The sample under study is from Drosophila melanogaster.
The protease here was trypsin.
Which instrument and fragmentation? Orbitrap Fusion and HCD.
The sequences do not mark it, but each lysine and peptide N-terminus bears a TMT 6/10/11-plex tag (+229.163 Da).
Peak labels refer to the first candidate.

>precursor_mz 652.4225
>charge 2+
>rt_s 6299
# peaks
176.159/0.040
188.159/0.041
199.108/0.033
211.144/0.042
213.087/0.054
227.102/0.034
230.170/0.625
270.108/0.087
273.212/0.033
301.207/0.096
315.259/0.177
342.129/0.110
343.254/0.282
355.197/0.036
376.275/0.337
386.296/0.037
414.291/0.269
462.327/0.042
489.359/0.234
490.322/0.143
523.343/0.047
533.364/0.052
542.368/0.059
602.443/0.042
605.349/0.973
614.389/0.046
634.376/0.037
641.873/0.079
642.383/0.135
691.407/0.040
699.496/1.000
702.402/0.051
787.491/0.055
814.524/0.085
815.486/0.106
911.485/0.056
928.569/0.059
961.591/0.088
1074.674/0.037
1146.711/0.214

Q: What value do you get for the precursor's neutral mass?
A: 1302.830 Da, calculated as (m/z − 1.00728) × 2.

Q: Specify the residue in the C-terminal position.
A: K = lysine.

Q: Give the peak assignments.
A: y4 = 699.496; b3 = 605.349; whole tag = 230.170; y1 = 376.275; b1 = 343.254; y2 = 489.359; a1 = 315.259; b2 = 490.322; b5 = 815.486; y6 = 961.591; y5 = 814.524; b6 = 928.569; a5 = 787.491; int. DP = 213.087; b4 = 702.402; y3 = 602.443; a2 = 462.327; int. PI = 211.144

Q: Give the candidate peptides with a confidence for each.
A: LFDPIIK
Est. probability: 99%
Next best: none close

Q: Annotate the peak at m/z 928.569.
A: The peak at m/z 928.569 is b6: the first 6 residues (LFDPII), charge 1+.

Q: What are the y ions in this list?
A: y1, y2, y3, y4, y5 and y6.

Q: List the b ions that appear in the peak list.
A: b1, b2, b3, b4, b5 and b6.